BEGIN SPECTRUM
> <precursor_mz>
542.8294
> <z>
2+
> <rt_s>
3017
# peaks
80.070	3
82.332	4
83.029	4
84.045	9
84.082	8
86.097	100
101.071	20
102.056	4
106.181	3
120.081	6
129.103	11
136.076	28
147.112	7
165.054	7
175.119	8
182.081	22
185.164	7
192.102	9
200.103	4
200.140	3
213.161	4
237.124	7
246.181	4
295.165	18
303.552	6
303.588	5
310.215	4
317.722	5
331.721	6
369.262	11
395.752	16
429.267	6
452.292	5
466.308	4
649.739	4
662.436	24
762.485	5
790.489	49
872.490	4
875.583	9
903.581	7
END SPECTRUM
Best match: LVRPPVQIY (very strong, 99%)
PTMs: none | Formula: C52H85N13O12 | Calculated monoisotopic mass: 1083.6441 Da | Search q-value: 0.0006 | Precursor neutral mass: 1083.644 Da | Peptide ends: one end was not made by the enzyme | Stretches of unproven order: L1-V2, P5-V6
Fragment ions:
- Q-NH3 immonium, 84.045
- L/I immonium, 86.097
- Q immonium, 101.071
- Y immonium, 136.076
- y1, 182.081
- a2, 185.164
- b2, 213.161
- y2, 295.165
- b6 2+, 331.721
- b3, 369.262
- b7 2+, 395.752
- b8 2+, 452.292
- b4, 466.308
- b6, 662.436
- b7, 790.489
- y7, 872.490
- a8, 875.583
- b8, 903.581

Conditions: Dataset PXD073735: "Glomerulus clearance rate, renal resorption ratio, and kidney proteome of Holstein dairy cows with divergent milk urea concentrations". Organism of origin: Bos taurus. Sample conditions: strain: German Holstein; material: kidney cortex and medulla; medium: total mixed ration, 15% crude protein. The digestion used trypsin. Data were collected on Q Exactive HF.